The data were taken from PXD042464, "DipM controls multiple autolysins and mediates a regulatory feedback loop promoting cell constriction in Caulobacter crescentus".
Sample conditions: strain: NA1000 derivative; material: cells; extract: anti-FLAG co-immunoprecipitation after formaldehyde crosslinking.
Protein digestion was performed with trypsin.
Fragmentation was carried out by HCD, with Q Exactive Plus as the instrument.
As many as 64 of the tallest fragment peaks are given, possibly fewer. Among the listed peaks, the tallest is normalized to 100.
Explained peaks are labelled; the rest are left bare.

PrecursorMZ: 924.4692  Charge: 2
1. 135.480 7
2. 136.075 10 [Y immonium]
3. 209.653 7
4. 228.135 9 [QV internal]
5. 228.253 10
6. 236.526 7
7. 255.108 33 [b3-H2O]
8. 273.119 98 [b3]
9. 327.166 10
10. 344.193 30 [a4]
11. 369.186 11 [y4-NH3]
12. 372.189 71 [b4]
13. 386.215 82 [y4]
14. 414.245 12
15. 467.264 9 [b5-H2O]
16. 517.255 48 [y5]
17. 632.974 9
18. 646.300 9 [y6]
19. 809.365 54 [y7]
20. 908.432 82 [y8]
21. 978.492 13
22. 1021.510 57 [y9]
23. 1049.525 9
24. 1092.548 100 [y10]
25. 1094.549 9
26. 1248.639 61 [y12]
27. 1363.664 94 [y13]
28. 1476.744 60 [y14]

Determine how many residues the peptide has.
It has 18 residues.

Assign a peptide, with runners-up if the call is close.
GSQVIDGVAIVYEMPGGR
Confidence: very strong
Lower-ranked matches: -

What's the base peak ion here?
m/z: 1092.548 | Ion: y10 | Description: the last 10 residues (AIVYEMPGGR), charge 1+